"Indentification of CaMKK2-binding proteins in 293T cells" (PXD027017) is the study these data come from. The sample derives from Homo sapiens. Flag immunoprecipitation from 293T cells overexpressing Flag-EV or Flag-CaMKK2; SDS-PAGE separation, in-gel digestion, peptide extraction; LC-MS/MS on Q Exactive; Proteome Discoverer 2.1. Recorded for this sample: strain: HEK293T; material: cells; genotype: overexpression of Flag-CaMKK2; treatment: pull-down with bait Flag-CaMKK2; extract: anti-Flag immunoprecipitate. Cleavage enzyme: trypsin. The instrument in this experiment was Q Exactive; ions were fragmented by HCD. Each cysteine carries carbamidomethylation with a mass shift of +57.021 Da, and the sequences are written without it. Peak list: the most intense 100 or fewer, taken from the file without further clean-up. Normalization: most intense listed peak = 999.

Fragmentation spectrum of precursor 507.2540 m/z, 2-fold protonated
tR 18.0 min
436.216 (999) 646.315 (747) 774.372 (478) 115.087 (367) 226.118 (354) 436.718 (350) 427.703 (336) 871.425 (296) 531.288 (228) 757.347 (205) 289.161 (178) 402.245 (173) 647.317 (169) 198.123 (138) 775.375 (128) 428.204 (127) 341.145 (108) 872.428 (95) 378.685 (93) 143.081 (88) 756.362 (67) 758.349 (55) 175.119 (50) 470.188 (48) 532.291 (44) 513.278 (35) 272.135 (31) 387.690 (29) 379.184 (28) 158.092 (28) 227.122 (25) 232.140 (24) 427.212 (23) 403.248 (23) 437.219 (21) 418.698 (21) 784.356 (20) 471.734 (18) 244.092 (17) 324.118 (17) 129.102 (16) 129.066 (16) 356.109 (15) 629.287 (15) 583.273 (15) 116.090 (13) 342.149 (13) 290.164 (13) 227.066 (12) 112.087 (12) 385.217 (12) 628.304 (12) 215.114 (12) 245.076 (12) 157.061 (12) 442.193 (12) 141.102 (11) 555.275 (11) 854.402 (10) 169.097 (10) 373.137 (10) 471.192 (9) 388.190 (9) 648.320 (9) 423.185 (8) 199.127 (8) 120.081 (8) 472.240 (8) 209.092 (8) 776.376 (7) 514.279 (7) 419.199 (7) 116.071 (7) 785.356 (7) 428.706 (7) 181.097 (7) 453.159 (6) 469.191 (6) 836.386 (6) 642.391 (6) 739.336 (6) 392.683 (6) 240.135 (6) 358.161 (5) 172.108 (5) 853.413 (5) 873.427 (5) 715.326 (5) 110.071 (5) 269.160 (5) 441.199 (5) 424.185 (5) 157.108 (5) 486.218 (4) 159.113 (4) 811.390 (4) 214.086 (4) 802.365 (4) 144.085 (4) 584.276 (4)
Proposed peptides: {"AAPQDELGGR": 0.99}
Elemental formula: C41H68N14O16
Calculated monoisotopic mass: 1012.4938 Da
Precursor error: -0.3 ppm
Explained intensity: 96%
Protein: Calcium/calmodulin-dependent protein kinase kinase 2 (CAMKK2, Q96RR4)
Taxon: Homo sapiens
Measured neutral mass: 1012.493 Da
Ions assigned:
m/z 175.119: y1
m/z 232.140: y2
m/z 289.161: y3
m/z 402.245: y4
m/z 531.288: y5
m/z 646.315: y6
m/z 774.372: y7
m/z 387.690: y7^2
m/z 871.425: y8
m/z 436.216: y8^2
m/z 471.734: y9^2
m/z 143.081: b2
m/z 240.135: b3
m/z 157.108: y1-H2O
m/z 158.092: y1-NH3
m/z 215.114: y2-NH3
m/z 272.135: y3-NH3
m/z 385.217: y4-NH3
m/z 513.278: y5-H2O
m/z 628.304: y6-H2O
m/z 629.287: y6-NH3
m/z 756.362: y7-H2O
m/z 757.347: y7-NH3
m/z 378.685: y7-H2O^2
m/z 853.413: y8-H2O
m/z 854.402: y8-NH3
m/z 427.212: y8-H2O^2
m/z 427.703: y8-NH3^2
m/z 115.087: a2
m/z 141.102: int AP-CO
m/z 169.097: int AP
m/z 198.123: int PQ-CO
m/z 226.118: int PQ
m/z 227.066: int DE-H2O
m/z 244.092: int QD
m/z 245.076: int DE
m/z 341.145: int PQD
m/z 358.161: int DEL
m/z 373.137: int QDE
m/z 470.188: int PQDE
m/z 486.218: int QDEL
m/z 583.273: int PQDEL
m/z 112.087: imm R-NH3
m/z 116.090: a2 13C
m/z 144.085: b2 13C
m/z 199.127: int PQ-CO 13C
m/z 227.122: int PQ 13C
m/z 290.164: y3 13C
m/z 342.149: int PQD 13C
m/z 379.184: y7-H2O^2 13C
m/z 388.190: y7^2 13C
m/z 403.248: y4 13C
m/z 428.204: y8-NH3^2 13C
m/z 428.706: y8-NH3^2 13C2
m/z 436.718: y8^2 13C
m/z 437.219: y8^2 13C2
m/z 471.192: int PQDE 13C
m/z 472.240: y9^2 13C
m/z 514.279: y5-H2O 13C
m/z 532.291: y5 13C
m/z 584.276: int PQDEL 13C
m/z 647.317: y6 13C
m/z 648.320: y6 13C2
m/z 758.349: y7-NH3 13C
m/z 775.375: y7 13C
m/z 776.376: y7 13C2
m/z 872.428: y8 13C
m/z 873.427: y8 13C2